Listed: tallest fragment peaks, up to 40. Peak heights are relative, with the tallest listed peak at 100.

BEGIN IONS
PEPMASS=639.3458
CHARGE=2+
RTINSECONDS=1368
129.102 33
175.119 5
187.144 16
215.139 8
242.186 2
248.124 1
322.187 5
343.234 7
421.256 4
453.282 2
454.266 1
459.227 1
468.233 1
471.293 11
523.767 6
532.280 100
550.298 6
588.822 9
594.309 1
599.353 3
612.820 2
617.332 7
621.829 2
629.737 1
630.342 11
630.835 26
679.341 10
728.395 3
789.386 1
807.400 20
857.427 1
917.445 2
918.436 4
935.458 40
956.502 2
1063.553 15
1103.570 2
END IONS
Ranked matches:
#1 TLKQQEEVFR (confidence 99%)
Modifications: none; Molecular formula: C56H92N16O18; Bond coverage: 9 of 9; Observed mass: 1276.677 Da; Residues the ladder does not order: none
Peak annotations: 175.119 = y1, 187.144 = a2, 215.139 = b2, 242.186 = int(LK), 322.187 = y2, 343.234 = b3, 421.256 = y3, 453.282 = b4-H2O, 454.266 = b4-NH3, 459.227 = y7-H2O^2, 468.233 = y7^2, 471.293 = b4, 523.767 = y8-NH3^2, 532.280 = y8^2, 550.298 = y4, 588.822 = y9^2, 599.353 = b5, 630.342 = prec-H2O^2, 630.835 = prec-NH3^2, 679.341 = y5, 728.395 = b6, 789.386 = y6-H2O, 807.400 = y6, 917.445 = y7-H2O, 918.436 = y7-NH3, 935.458 = y7, 956.502 = b8, 1063.553 = y8, 1103.570 = b9

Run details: Conditions of this sample: run type: standard. Spectra were acquired by HCD fragmentation. Origin: chemical peptide synthesis.